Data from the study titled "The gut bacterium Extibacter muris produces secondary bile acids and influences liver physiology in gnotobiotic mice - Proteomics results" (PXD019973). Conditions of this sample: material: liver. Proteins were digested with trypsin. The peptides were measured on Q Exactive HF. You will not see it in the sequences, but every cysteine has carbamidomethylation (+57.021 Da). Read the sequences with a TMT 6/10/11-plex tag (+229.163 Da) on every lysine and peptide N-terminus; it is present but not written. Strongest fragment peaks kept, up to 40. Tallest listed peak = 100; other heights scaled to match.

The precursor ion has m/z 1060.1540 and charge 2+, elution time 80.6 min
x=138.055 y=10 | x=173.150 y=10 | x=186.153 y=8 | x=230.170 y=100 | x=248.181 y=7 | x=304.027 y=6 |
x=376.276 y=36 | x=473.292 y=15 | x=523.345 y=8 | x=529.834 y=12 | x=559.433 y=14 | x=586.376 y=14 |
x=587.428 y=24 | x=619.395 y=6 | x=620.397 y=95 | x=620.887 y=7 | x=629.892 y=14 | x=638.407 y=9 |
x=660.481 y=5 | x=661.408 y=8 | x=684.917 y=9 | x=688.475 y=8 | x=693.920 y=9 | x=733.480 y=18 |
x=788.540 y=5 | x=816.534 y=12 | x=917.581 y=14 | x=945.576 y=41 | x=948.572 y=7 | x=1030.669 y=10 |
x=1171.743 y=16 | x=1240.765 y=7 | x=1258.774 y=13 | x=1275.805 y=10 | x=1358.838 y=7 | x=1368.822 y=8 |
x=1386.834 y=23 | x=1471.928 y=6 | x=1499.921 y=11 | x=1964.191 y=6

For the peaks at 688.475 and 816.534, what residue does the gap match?
Delta = 128.059; match: glutamine (Q) (residue mass 128.059).

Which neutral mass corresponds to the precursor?
2118.293 Da, which is the difference m/z − 1.00728 multiplied by 2.

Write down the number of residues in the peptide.
12 residues.

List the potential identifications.
KTQEILSQLPFK
Confidence: 0.99

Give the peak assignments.
tag ion (230.170) | y1 (376.276) | y2 (523.345) | a1 (559.433) | b6²⁺ (586.376) | b1 (587.428) | y3 (620.397) | b7-H2O²⁺ (620.887) | b7²⁺ (629.892) | a2 (660.481) | b8-H2O²⁺ (684.917) | b2 (688.475) | b8²⁺ (693.920) | y4 (733.480) | a3 (788.540) | b3 (816.534) | a4 (917.581) | b4 (945.576) | y6 (948.572) | b6 (1171.743) | b7-H2O (1240.765) | b7 (1258.774) | a8 (1358.838) | b8-H2O (1368.822) | b8 (1386.834) | a9 (1471.928) | b9 (1499.921)

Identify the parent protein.
Glutaredoxin-1 (Glrx, Q9QUH0), residues 28 to 39.

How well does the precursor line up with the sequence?
The calculated m/z comes out at 1060.1583, for an error of -4.1 ppm.

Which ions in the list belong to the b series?
b1, b2, b3, b4, b6, b7, b8 and b9.